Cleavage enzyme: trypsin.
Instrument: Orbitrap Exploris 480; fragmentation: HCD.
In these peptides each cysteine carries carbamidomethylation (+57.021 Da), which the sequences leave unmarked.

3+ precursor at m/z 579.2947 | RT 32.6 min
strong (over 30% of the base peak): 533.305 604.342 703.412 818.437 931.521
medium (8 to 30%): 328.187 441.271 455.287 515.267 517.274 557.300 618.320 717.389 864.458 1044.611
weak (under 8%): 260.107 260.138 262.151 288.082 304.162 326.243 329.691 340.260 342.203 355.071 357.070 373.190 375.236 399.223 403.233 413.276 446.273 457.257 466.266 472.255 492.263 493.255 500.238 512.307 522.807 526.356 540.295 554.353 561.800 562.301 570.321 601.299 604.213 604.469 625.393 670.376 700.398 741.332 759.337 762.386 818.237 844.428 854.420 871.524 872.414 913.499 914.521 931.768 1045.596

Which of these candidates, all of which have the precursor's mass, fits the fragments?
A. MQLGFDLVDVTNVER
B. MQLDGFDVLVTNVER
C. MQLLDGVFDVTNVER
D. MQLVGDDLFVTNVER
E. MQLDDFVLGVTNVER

Candidate D: MQLVGDDLFVTNVER.

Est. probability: 99%
Annotated peaks: 618.320 [y5], 717.389 [y6], 517.274 [y4], 864.458 [y7], 260.107 [b2], 759.337 [b7], 373.190 [b3], 872.414 [b8], 472.255 [b4], 403.233 [y3], 304.162 [y2], 601.299 [y5-NH3], 844.428 [a8], 741.332 [b7-H2O]
Likely also present: LLLDVASALSR [z=2] - 262.151 [y2], 340.260 [b3], 375.236 [y3], 446.273 [y4], 455.287 [b4], 533.305 [y5], 554.353 [b5], 604.342 [y6], 625.393 [b6], 703.412 [y7], 818.437 [y8], 931.521 [y9], 1044.611 [y10]